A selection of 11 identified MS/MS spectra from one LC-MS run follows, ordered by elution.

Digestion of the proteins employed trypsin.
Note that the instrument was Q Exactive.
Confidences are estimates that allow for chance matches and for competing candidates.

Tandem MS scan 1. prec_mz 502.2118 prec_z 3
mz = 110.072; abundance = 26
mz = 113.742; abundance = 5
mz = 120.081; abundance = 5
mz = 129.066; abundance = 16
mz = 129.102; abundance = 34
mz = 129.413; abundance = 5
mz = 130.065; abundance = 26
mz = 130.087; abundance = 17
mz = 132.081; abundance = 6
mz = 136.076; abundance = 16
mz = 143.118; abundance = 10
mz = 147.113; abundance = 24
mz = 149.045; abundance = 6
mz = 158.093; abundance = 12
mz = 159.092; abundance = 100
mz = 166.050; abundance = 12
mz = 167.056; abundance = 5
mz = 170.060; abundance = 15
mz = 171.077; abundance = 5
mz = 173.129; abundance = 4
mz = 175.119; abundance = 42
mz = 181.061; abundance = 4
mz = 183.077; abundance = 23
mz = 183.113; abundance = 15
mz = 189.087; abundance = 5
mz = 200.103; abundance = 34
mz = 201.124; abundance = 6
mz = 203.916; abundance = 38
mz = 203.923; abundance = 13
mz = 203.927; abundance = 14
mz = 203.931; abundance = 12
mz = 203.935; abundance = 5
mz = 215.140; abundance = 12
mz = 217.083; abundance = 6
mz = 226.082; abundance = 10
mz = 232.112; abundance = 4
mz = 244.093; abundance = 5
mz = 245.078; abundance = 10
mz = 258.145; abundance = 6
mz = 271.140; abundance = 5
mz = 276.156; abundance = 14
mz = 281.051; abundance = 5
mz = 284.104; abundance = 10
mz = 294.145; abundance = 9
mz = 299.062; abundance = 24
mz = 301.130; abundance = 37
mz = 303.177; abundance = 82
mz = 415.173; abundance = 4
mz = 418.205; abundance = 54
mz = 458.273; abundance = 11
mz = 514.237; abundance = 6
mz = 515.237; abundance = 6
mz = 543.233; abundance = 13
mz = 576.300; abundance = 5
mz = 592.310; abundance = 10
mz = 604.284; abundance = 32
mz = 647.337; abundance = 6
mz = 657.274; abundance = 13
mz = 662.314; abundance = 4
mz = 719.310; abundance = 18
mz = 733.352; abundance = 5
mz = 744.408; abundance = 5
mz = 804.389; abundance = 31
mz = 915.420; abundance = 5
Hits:
1. YHNGANEDWDGAR | secure, 99%
Mods: none | Monoisotopic mass: 1503.6127 Da | Intensity explained: 49% | Stretches of unproven order: Y1-H2, G4-A5, G11-A12
Peaks accounted for:
110.07,imm. H
129.07,int. GA
136.08,imm. Y
158.09,y_1-NH3
159.09,imm. W
175.12,y_1
217.08,int. ED-CO
226.08,int. NE-H2O
244.09,int. NE
245.08,int. ED
301.13,b_2
303.18,y_3
415.17,b_3
418.21,y_4
515.24,a_5
543.23,b_5
604.28,y_5
657.27,b_6
719.31,y_6

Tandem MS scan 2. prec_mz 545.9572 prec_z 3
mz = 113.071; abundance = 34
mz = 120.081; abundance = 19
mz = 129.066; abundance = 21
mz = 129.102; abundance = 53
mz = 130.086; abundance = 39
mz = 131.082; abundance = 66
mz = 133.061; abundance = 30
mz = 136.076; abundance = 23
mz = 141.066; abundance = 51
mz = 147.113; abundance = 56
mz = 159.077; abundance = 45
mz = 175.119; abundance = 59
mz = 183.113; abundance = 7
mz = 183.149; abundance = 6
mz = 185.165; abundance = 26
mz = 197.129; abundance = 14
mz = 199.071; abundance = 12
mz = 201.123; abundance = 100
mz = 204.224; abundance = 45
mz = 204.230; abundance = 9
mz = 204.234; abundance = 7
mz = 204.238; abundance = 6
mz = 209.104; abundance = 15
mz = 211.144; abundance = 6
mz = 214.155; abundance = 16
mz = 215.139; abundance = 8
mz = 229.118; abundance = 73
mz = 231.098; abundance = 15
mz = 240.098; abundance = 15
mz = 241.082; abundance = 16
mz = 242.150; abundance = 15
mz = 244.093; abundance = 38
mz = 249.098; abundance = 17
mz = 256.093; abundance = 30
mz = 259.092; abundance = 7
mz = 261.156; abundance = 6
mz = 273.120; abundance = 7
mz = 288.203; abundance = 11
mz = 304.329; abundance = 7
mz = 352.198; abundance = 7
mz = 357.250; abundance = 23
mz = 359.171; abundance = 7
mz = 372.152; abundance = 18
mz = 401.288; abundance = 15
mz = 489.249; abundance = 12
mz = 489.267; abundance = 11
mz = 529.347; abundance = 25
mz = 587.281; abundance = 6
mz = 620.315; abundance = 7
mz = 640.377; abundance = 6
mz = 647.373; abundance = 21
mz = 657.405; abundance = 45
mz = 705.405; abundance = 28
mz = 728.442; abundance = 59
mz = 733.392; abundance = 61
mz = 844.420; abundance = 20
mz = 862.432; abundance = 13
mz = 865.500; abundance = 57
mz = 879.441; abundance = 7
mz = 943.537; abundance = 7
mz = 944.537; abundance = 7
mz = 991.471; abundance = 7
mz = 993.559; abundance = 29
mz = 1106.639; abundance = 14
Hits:
1. GTDQQIQHAQQLIR | secure, 99%
Mods: none | Monoisotopic mass: 1634.8489 Da | Intensity explained: 34% | Stretches of unproven order: G1-T2, D3-Q5
Peaks accounted for:
131.08,a_2
141.07,b_2-H2O
159.08,b_2
175.12,y_1
256.09,b_3-H2O
288.20,y_2
372.15,int. DQQ
401.29,y_3
529.35,y_4
640.38,y_5-NH3
657.41,y_5
728.44,y_6
865.50,y_7
993.56,y_8
1106.64,y_9

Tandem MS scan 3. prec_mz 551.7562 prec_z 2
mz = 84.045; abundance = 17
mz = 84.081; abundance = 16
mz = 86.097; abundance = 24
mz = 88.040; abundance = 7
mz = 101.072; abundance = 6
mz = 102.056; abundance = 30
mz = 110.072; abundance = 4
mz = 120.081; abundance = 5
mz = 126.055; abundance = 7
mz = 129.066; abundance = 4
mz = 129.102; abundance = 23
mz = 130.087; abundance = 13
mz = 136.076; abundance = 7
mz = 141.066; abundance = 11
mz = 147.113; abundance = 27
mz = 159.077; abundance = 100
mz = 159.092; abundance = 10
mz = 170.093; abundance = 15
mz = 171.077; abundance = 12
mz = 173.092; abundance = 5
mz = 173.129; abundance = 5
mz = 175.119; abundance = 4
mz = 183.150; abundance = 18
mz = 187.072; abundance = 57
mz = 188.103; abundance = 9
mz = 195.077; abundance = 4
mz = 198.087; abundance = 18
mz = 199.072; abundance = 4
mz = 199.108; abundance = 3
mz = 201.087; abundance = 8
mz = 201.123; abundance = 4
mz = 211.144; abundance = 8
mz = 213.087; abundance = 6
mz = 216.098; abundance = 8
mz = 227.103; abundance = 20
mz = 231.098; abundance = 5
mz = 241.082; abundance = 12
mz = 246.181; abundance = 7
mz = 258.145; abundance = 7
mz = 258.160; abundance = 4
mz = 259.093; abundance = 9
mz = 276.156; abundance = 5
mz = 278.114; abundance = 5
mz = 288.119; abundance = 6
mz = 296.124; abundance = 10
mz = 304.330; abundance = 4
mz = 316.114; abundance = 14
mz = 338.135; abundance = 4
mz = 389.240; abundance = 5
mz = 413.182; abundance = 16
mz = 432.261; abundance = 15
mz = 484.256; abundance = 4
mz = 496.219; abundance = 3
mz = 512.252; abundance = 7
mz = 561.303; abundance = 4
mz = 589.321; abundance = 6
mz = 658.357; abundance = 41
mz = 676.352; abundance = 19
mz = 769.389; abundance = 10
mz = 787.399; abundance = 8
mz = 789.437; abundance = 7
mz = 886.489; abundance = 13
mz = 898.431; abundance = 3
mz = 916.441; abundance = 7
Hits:
1. DAEEPEWVK | secure, 99%
Mods: none | Monoisotopic mass: 1101.4979 Da | Intensity explained: 65% | Stretches of unproven order: D1-A2
Peaks accounted for:
84.05,imm. E-H2O
84.08,imm. K-NH3
88.04,a_1
102.06,imm. E
129.10,y_1-H2O
130.09,y_1-NH3
147.11,y_1
159.08,a_2
159.09,imm. W
173.09,int. AE-CO
187.07,b_2
199.11,int. EP-CO
201.09,int. AE
227.10,int. EP
231.10,int. EE-CO
241.08,int. EE-H2O
246.18,y_2
259.09,int. EE
288.12,a_3
316.11,b_3
413.18,int. PEW
432.26,y_3
512.25,int. PEWV
561.30,y_4
658.36,y_5
769.39,y_6-H2O
787.40,y_6
898.43,y_7-H2O
916.44,y_7
Likely interfering peptide: QSPLSAELEK (2+, m/z 551.29): b_2 216.10, y_2 276.16, y_3 389.24, y_5 589.32, y_6 676.35, y_7 789.44, y_8 886.49

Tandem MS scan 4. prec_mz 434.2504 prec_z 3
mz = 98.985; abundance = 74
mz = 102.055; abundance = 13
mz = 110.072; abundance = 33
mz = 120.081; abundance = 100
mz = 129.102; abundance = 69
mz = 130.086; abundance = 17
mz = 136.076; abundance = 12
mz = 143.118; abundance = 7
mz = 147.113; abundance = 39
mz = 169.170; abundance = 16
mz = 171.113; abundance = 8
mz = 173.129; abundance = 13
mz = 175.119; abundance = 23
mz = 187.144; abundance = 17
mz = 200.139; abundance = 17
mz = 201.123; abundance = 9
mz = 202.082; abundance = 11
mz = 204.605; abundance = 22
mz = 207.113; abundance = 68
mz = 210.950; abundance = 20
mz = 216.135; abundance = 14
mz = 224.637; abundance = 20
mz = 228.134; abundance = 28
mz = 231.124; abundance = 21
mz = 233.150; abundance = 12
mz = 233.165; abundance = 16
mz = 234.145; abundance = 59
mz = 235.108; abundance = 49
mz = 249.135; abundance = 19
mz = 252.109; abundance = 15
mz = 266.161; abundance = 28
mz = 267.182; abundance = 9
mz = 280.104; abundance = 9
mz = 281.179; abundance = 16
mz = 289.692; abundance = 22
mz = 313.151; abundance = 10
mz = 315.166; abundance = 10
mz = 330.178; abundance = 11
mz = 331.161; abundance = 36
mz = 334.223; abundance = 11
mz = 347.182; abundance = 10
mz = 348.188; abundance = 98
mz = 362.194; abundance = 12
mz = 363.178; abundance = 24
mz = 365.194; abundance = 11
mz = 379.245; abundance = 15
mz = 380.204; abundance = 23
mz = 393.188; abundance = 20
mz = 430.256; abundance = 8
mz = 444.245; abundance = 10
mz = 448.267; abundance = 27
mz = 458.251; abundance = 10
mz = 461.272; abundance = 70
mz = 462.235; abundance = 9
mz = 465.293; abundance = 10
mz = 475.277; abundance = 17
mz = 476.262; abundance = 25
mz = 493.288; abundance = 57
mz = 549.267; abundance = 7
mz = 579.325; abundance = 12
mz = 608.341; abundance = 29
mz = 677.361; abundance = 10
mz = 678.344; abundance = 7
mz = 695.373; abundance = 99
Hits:
1. KHNLISFINSK | secure, 99%
Mods: none | Monoisotopic mass: 1299.7299 Da | Intensity explained: 71% | Stretches of unproven order: K1-H2
Peaks accounted for:
110.07,imm. H
120.08,imm. F
129.10,y_1-H2O
130.09,y_1-NH3
147.11,y_1
173.13,int. IS-CO
200.14,int. NL-CO
201.12,int. IS
202.08,int. NS
207.11,int. SF-CO
216.14,y_2-H2O
228.13,int. NL
234.15,y_2
235.11,int. SF
249.14,b_2-NH3
252.11,int. HN
266.16,b_2
315.17,int. INS
330.18,y_3-H2O
331.16,y_3-NH3
348.19,y_3
362.19,b_3-H2O
363.18,b_3-NH3
365.19,int. HNL
380.20,b_3
444.25,y_4-NH3
461.27,y_4
462.24,int. SFIN
465.29,a_4
475.28,b_4-H2O
476.26,b_4-NH3
493.29,b_4
608.34,y_5
677.36,y_6-H2O
678.34,y_6-NH3
695.37,y_6

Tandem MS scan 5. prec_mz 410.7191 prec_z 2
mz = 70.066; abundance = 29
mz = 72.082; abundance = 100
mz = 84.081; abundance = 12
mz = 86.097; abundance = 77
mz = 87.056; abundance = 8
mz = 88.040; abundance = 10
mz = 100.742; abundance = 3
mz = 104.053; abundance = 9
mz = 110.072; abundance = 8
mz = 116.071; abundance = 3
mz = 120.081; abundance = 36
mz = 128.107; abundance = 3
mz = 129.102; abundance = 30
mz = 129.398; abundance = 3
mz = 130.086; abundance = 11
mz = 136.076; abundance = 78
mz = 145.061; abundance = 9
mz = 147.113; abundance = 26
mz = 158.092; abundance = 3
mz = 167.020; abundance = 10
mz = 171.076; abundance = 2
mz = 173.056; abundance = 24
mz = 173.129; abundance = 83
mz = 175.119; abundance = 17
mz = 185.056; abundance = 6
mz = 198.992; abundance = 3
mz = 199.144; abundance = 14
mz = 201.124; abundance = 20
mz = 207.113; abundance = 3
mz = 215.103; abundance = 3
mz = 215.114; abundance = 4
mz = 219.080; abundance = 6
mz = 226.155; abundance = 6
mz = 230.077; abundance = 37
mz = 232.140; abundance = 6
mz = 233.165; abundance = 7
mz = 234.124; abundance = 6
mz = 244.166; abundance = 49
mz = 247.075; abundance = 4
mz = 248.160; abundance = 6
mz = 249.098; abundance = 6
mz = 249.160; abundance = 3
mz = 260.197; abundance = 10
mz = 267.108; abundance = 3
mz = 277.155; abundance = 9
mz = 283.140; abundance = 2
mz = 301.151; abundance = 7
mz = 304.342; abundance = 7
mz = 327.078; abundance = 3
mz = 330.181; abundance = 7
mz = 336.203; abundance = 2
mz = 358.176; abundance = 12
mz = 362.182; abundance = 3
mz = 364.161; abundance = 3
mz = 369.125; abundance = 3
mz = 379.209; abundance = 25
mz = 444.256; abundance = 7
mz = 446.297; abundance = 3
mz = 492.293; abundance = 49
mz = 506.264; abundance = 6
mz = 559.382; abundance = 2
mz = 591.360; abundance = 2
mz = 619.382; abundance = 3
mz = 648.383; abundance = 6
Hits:
1. DGGVLFGR | secure, 99%
Mods: none | Monoisotopic mass: 819.4239 Da | Intensity explained: 43% | Stretches of unproven order: D1-G2
Peaks accounted for:
72.08,imm. V
86.10,imm. L/I
88.04,a_1
120.08,imm. F
145.06,a_2
158.09,y_1-NH3
173.06,b_2
175.12,y_1
215.11,y_2-NH3
230.08,b_3
232.14,y_2
362.18,y_3-NH3
379.21,y_3
492.29,y_4
591.36,y_5
648.38,y_6

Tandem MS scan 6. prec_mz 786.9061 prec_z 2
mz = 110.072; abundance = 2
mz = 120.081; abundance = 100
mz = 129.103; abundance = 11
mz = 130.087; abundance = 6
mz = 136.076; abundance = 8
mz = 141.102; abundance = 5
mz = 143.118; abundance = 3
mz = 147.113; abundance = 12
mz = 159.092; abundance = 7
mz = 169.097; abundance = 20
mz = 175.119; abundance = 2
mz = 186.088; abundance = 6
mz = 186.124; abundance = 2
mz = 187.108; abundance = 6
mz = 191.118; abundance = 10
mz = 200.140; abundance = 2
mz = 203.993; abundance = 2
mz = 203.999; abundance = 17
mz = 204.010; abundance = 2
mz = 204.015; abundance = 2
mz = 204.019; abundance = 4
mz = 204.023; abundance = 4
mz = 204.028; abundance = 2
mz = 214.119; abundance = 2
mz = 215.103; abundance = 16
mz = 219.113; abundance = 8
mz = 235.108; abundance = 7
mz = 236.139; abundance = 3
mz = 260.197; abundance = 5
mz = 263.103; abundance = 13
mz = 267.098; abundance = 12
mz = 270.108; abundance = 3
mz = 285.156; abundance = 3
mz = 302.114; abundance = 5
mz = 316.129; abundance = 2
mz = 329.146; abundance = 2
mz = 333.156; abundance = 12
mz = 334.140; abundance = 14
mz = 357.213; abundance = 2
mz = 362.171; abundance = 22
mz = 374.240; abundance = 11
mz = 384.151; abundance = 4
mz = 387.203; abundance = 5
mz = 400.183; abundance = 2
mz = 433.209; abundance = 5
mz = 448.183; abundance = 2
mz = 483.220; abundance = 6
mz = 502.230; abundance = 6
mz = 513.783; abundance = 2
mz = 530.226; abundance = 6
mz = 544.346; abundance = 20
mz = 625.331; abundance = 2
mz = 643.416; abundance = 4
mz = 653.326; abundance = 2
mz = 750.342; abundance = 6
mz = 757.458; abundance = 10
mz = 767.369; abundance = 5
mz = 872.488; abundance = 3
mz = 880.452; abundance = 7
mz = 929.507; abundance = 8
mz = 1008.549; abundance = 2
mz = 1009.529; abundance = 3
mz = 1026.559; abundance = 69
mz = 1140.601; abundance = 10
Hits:
1. VDFANPGDNVGLNIK | secure, 99%
Mods: none | Monoisotopic mass: 1571.7944 Da | Intensity explained: 76% | Source protein: Elongation factor 1-alpha (AK812_SmicGene14559, A0A1Q9E562) | Residues: 318-332 | Stretches of unproven order: V1-D2, G11-L12
Peaks accounted for:
120.08,imm. F
129.10,y_1-H2O
130.09,y_1-NH3
147.11,y_1
186.09,int. AN
186.12,int. NV-CO
187.11,a_2
191.12,int. FA-CO
214.12,int. NV
215.10,b_2
219.11,int. FA
235.11,int. DF-CO
260.20,y_2
263.10,int. DF
270.11,int. PGD
285.16,int. GLN
329.15,int. DNV
333.16,int. FAN
334.14,int. DFA
357.21,y_3-NH3
362.17,b_3
374.24,y_3
384.15,int. NPGD
433.21,b_4
448.18,int. DFAN
483.22,int. PGDNV
513.78,y_10^2+
530.23,b_5-NH3
544.35,y_5
643.42,y_6
757.46,y_7
872.49,y_8
929.51,y_9
1008.55,y_10-H2O
1009.53,y_10-NH3
1026.56,y_10
1140.60,y_11

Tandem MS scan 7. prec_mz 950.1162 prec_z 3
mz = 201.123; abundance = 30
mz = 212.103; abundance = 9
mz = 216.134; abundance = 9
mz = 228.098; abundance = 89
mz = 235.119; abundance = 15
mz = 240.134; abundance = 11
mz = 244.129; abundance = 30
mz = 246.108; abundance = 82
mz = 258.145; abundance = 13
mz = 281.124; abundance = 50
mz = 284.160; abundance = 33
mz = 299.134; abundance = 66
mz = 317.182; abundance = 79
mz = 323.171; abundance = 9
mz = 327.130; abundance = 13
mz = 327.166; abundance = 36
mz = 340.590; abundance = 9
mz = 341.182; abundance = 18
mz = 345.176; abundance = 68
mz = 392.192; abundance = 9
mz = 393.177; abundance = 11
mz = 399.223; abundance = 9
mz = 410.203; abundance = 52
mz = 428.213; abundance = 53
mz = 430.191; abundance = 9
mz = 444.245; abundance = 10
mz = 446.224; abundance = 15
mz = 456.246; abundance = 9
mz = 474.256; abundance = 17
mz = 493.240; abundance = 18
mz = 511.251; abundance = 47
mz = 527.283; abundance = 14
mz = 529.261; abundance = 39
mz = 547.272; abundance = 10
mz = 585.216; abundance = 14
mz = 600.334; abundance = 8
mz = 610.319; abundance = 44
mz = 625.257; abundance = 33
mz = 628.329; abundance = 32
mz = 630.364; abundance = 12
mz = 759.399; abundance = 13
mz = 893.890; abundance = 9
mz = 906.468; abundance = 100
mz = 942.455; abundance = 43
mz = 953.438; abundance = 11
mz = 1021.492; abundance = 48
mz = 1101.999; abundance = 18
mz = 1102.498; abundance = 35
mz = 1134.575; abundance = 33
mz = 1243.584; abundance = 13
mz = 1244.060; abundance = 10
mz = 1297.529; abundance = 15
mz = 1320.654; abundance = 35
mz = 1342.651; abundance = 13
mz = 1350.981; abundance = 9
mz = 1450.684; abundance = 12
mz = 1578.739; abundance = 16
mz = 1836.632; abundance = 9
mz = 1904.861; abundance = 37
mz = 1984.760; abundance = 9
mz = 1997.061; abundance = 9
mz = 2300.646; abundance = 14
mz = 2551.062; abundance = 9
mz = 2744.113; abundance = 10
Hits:
1. TSGVTTVPSNPNDEEWIDFREPTEK | secure, 99%
Mods: none | Monoisotopic mass: 2847.3199 Da | Intensity explained: 74% | Stretches of unproven order: T1-G3, P8-N10, P11-D13, R20-E21, P22-K25
Peaks accounted for:
201.12,int. VT
212.10,int. NP
228.10,b_3-H2O
244.13,int. SGV
246.11,b_3
258.15,y_2-H2O
281.12,int. PSN-H2O
284.16,int. VPS
299.13,int. PSN
317.18,a_4
327.13,int. PND
327.17,b_4-H2O
345.18,b_4
399.22,int. TTVP
428.21,b_5-H2O
446.22,b_5
456.25,y_4-H2O
474.26,y_4
511.25,y_8^2+
529.26,b_6-H2O
547.27,b_6
585.22,int. PNDEE
625.26,int. PSNPND
628.33,b_7-H2O
759.40,y_6
906.47,y_7
1021.49,y_8
1102.00,y_18^2+
1102.50,y_18^2+ isotope
1134.58,y_9
1243.58,y_21-H2O^2+
1244.06,y_21-NH3^2+
1320.65,y_10
1578.74,y_12
1904.86,y_15

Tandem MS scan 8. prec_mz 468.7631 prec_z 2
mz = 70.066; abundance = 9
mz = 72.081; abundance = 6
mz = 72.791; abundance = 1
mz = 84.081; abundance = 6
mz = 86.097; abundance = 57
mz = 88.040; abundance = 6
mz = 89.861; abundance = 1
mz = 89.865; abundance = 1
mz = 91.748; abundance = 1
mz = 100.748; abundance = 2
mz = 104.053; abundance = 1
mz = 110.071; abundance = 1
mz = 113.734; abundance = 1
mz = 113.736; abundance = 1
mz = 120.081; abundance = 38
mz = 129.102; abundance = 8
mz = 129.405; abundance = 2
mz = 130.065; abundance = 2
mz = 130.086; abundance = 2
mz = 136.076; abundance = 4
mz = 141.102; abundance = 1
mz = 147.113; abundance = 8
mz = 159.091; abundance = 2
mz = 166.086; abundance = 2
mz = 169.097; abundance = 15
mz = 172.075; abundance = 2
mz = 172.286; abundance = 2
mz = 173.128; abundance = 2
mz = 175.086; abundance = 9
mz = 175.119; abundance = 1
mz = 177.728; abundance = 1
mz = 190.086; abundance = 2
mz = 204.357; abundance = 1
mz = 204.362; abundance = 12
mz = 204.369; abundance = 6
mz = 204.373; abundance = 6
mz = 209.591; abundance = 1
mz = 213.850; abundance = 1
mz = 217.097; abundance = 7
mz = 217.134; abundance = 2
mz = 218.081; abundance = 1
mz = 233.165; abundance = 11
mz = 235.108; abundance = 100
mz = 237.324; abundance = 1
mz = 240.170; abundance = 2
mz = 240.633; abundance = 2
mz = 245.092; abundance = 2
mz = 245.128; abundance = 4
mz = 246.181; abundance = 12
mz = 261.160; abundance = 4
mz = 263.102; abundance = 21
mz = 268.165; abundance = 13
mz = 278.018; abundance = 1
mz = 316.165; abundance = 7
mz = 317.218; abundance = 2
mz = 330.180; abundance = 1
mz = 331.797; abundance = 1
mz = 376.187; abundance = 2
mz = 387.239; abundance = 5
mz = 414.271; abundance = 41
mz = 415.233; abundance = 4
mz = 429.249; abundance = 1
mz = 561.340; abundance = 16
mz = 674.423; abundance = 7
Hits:
1. DFIFPAVK | secure, 99%
Mods: none | Monoisotopic mass: 935.5117 Da | Intensity explained: 82% | Stretches of unproven order: D1-F2
Peaks accounted for:
70.07,imm. P
72.08,imm. V
84.08,imm. K-NH3
86.10,imm. L/I
88.04,a_1
120.08,imm. F
129.10,y_1-H2O
130.09,y_1-NH3
141.10,int. PA-CO
147.11,y_1
169.10,int. PA
217.13,int. FP-CO
233.17,int. FI-CO
235.11,a_2
245.09,b_2-H2O
245.13,int. FP
246.18,y_2
261.16,int. FI
263.10,b_2
268.17,int. PAV
316.17,int. FPA
317.22,y_3
376.19,b_3
414.27,y_4
415.23,int. FPAV
429.25,int. IFPA
561.34,y_5
674.42,y_6

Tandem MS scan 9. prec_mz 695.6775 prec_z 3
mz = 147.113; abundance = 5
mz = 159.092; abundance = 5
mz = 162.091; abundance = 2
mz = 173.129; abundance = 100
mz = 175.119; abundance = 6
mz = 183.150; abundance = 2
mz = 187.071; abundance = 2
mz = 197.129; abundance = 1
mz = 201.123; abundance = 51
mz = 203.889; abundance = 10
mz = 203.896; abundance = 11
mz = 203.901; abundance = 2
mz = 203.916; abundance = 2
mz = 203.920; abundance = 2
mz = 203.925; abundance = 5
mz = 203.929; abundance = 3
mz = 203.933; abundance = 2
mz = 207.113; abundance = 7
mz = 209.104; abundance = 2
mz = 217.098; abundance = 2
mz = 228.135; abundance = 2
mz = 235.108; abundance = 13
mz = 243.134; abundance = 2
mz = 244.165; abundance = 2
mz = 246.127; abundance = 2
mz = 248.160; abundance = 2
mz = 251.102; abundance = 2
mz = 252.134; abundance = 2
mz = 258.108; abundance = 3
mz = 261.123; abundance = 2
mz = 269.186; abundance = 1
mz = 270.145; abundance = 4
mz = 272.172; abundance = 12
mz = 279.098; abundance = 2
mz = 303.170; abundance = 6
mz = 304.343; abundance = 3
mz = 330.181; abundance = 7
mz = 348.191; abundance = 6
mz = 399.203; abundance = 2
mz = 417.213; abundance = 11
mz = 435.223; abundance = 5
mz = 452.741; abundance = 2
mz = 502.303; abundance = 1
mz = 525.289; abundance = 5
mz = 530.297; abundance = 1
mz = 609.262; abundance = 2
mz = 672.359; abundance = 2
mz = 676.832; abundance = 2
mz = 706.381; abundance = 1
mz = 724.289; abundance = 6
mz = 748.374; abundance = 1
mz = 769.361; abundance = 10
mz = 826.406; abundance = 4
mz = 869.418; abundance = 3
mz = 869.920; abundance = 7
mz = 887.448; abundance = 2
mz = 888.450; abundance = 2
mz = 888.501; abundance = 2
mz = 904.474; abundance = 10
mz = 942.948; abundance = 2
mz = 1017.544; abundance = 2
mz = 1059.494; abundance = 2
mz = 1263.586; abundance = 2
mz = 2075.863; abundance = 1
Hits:
1. SLFSIGEAGFGDSQFNRPR | probable, 90%
Mods: none | Monoisotopic mass: 2084.0076 Da | Intensity explained: 70% | Stretches of unproven order: S1-L2, G6-D12, S13-R17
Peaks accounted for:
173.13,a_2
175.12,y_1
187.07,int. GE
201.12,b_2
207.11,int. FS-CO
217.10,int. FS-H2O
235.11,int. FS
258.11,int. GEA
272.17,y_2
330.18,b_3-H2O
348.19,b_3
417.21,b_4-H2O
435.22,b_4
452.74,y_7^2+
525.29,y_4-NH3
530.30,b_5-H2O
672.36,y_5-NH3
769.36,y_14^2+
869.42,y_16^2+
887.45,y_7-NH3
888.45,y_7-NH3 isotope
904.47,y_7
942.95,y_17^2+
1059.49,y_9-NH3
1263.59,y_11-NH3

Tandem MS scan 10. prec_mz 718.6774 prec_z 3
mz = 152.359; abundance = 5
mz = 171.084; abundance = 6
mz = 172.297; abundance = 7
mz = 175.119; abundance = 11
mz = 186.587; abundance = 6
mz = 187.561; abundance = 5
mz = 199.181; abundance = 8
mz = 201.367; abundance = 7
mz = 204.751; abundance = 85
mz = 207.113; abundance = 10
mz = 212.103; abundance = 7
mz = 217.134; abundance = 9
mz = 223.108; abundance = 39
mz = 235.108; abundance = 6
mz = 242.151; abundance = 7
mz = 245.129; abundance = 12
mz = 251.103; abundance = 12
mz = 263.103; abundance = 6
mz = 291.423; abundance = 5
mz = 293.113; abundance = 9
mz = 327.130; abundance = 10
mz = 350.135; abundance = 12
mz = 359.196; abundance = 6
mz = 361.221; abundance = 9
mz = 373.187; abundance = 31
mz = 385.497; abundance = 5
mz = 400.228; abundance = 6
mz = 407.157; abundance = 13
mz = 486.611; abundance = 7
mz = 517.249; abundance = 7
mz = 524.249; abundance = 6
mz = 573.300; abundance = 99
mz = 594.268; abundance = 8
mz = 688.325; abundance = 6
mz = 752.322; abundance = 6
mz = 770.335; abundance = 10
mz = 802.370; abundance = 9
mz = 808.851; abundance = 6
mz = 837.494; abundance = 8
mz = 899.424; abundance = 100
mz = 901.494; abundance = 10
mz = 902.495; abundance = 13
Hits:
1. SYYENLPFQLPNDPDVSR | probable, 90%
Mods: none | Monoisotopic mass: 2153.0065 Da | Intensity explained: 62% | Stretches of unproven order: S1-Y2, Y3-L6, P7-L10, P14-D15, V16-S17
Peaks accounted for:
175.12,y_1
212.10,int. PN
217.13,int. PF-CO
223.11,a_2
242.15,int. QL
245.13,int. PF
251.10,b_2
293.11,int. YE
327.13,int. PND
361.22,y_3
373.19,int. PFQ
407.16,int. YEN
573.30,y_5
688.33,y_6
752.32,b_6-H2O
770.34,b_6
802.37,y_7
899.42,y_8

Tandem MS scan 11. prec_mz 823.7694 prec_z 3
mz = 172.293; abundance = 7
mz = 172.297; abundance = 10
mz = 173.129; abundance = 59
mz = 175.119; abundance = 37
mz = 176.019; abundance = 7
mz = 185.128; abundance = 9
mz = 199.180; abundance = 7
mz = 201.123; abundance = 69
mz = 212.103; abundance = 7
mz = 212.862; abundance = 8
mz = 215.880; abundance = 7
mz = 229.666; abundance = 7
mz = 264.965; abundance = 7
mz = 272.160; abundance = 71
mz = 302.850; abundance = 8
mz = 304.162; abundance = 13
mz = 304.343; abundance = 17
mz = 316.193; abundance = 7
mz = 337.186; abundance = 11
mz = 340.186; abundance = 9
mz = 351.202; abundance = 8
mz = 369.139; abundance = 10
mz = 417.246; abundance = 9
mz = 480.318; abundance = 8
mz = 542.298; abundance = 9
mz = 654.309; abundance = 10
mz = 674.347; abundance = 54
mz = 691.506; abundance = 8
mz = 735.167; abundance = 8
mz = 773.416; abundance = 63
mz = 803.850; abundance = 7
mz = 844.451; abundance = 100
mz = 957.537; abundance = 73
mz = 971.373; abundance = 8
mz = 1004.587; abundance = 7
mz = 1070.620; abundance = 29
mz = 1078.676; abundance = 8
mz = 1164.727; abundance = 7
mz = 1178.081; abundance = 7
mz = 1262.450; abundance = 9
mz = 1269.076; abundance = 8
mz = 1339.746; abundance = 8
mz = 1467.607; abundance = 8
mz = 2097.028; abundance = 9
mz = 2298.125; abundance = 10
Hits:
1. SIALTMEGPLEEQLLAVQELER | probable, 90%
Mods: none | Monoisotopic mass: 2468.2832 Da | Intensity explained: 69% | Stretches of unproven order: S1-I2, L4-Q13, Q18-E19
Peaks accounted for:
173.13,a_2
175.12,y_1
185.13,int. IA
201.12,b_2
272.16,b_3
304.16,y_2
340.19,int. PLE
417.25,y_3
674.35,y_5
773.42,y_6
844.45,y_7
957.54,y_8
1070.62,y_9